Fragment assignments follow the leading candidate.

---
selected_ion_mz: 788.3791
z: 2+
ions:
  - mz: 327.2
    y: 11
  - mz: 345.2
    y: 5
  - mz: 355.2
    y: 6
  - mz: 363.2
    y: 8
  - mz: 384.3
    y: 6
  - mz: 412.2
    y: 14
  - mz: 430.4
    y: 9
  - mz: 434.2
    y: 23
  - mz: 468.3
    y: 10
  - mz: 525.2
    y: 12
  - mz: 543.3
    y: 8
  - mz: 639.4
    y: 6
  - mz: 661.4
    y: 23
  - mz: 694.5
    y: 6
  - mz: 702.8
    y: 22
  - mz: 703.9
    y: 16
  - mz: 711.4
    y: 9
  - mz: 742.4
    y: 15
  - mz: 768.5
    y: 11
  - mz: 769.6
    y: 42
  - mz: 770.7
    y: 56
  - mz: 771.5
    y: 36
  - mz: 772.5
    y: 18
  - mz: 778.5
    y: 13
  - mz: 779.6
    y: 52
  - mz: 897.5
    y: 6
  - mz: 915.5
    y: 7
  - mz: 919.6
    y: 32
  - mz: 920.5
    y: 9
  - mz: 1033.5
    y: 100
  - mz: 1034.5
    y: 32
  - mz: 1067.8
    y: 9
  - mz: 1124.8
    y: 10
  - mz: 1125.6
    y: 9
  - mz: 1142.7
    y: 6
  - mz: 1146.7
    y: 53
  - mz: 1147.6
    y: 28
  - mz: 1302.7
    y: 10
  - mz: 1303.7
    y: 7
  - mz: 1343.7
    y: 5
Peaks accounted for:
y3: 363.2
y4: 434.2
y6: 661.4
y8: 919.6
y9: 1033.5
y10: 1146.7
y12: 1302.7
b4: 430.4
b5: 543.3
b8: 915.5
b10: 1142.7
y3-H2O: 345.2
b4-H2O: 412.2
b5-H2O: 525.2
b6-H2O: 639.4
b7-H2O: 768.5
b8-H2O: 897.5
prec-H2O 2+: 779.6
y8 isotope: 920.5
y9 isotope: 1034.5
y10 isotope: 1147.6
y12 isotope: 1303.7
ID: E[Carbamidomethyl]SGVINEENIAESK, probability 50%; alternatively [Carbamidomethyl]-ESGVINEENIAESK, probability 15%
Measured neutral mass: 1574.744 Da

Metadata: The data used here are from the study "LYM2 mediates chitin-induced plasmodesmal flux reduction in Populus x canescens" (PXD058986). The material is from Populus tremula x Populus alba. The study asks whether poplar LYM2 paralogs and PcLYM2-2 splice variants are made as proteins and bind chitin. Leaf protein extracts of soil-grown grey poplar were enriched on chitin magnetic beads, and the pull-downs were separated by SDS-PAGE, digested in-gel and analysed by LC-MS/MS; there is no control group. Sample details: strain: INRA 717-1B4; material: leaf; extract: chitin bead affinity pull-down, SDS-PAGE gel slice in-gel tryptic digest. Enzymatic digestion was performed using trypsin. Analysis was carried out on LTQ Orbitrap Velos. Fragments were measured at unit resolution, so match them within 0.5 m/z.